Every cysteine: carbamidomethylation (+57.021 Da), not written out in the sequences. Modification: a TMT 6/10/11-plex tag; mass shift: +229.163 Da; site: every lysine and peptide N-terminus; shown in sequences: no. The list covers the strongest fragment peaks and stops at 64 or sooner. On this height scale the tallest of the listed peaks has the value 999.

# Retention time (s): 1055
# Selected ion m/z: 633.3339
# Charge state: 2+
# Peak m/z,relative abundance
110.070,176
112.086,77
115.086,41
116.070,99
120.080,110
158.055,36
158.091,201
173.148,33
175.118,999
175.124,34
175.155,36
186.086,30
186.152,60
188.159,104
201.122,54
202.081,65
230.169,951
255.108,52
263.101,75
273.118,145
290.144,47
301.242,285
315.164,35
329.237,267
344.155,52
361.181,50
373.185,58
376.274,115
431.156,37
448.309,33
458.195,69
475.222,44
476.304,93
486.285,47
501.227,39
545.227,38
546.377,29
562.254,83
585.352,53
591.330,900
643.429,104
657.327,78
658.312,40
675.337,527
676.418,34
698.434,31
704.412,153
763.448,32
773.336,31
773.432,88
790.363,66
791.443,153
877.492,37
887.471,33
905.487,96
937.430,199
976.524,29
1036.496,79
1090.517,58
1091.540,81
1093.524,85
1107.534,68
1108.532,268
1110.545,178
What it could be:
#1 VFDISNADR | 99%
Mods: only the fixed ones
Monoisotopic mass: 1264.6615 Da
Precursor error: -6.5 ppm
Bond coverage: 8 of 8
Observed mass: 1264.653 Da
Peptide ends: one end was not made by the enzyme
Order taken from the database: none
Fragment matches: imm(R-NH3) (112.086) | imm(F) (120.080) | y1-NH3 (158.091) | y1 (175.118) | int. NA (186.086) | int. IS (201.122) | int. SN (202.081) | cleaved tag (230.169) | int. FD (263.101) | y2-NH3 (273.118) | y2 (290.144) | a1 (301.242) | int. ISN (315.164) | b1 (329.237) | y3-NH3 (344.155) | y3 (361.181) | a2 (448.309) | y4-NH3 (458.195) | y4 (475.222) | b2 (476.304) | y5-NH3 (545.227) | y5 (562.254) | b3 (591.330) | y6-H2O (657.327) | y6-NH3 (658.312) | y6 (675.337) | a4 (676.418) | b4 (704.412) | a5 (763.448) | y7-NH3 (773.336) | b5-H2O (773.432) | y7 (790.363) | b5 (791.443) | a6 (877.492) | b6-H2O (887.471) | b6 (905.487) | y8 (937.430) | b7 (976.524) | b8 (1091.540)

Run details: Cleaved with trypsin. Acquired with HCD fragmentation.